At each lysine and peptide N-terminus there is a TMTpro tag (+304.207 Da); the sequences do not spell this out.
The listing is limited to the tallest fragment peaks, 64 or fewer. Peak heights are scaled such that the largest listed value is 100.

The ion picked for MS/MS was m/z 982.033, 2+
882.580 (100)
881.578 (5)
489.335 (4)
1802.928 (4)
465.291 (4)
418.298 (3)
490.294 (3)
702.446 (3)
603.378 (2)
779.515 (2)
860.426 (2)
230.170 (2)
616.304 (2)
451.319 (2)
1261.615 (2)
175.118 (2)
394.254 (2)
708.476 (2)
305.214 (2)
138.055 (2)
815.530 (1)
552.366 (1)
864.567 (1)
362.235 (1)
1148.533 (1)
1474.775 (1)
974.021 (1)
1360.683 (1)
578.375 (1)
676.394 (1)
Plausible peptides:
* GQLVLSSNPFPGASER, 90%
Molecular formula: C80[13C]7H140N22[15N]2O27 | Explained intensity: 14% | Backbone bonds with an ion: 8 of 15 | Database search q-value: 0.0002 | From protein: m7GpppN-mRNA hydrolase NUDT17 (Nudt17, Q9CWD3) | Protein's organism: Mus musculus | Neutral mass: 1962.051 Da | Residues the ladder does not order: S6-N8, P9-F10, P11-E15
Peak labels: 175.118 = y1, 616.304 = y6, 860.426 = y8, 1148.533 = y11, 1261.615 = y12, 1360.683 = y13, 362.235 = b1, 490.294 = b2, 603.378 = b3, 702.446 = b4, 815.530 = b5, 305.214 = tag ion

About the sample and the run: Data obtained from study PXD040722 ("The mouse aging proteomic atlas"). This one is from Mus musculus. Recorded for this sample: strain: C57BL/6J; genotype: wild type; mixed in run: ages 6, 15, 24 and 30 months. Cleaved with trypsin. Data were collected on Orbitrap Fusion Lumos.